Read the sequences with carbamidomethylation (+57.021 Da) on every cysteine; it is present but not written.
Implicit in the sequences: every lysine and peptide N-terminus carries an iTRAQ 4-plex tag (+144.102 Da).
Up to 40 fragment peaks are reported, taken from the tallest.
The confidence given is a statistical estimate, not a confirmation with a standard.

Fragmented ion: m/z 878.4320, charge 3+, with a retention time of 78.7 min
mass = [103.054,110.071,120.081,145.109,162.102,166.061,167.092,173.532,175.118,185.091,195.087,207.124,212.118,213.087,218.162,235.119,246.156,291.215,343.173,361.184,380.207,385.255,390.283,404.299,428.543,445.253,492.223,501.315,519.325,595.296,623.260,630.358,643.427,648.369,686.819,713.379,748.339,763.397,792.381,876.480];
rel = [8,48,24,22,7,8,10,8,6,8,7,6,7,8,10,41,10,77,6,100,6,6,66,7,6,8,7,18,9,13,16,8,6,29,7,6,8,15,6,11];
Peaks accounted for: y1 = 291.215; y2 = 390.283; y3 = 519.325; y4 = 648.369; y5 = 763.397; y6 = 876.480; b1 = 246.156; b2 = 361.184; b4 = 595.296; b7++ = 492.223; b10++ = 686.819; y3-H2O = 501.315; y4-H2O = 630.358; b2-H2O = 343.173; a1 = 218.162; int(DP-CO) = 185.091; int(PH-CO) = 207.124; int(DP) = 213.087; int(PH) = 235.119; int(PHLCD) = 623.260; immonium H = 110.071; immonium F = 120.081; tag ion = 145.109
Proposed sequence: TDPHLCDFLETHFLDEEVK
Certainty: confident, 99%
Modified residues: only the fixed ones | Molecular formula: C112[13C]6H177N27[15N]2O37S | Calculated monoisotopic mass: 2632.2723 Da | Precursor error: +0.7 ppm | From protein: Ferritin light chain (FTL, P02792) | Residues: 122-140 | Order not shown by the fragments: P3-H4, L5-D7, F8-E10, T11-F13

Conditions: The sample under study is from Homo sapiens. Proteins were digested with trypsin. The instrument was LTQ Orbitrap, and the fragmentation method was HCD.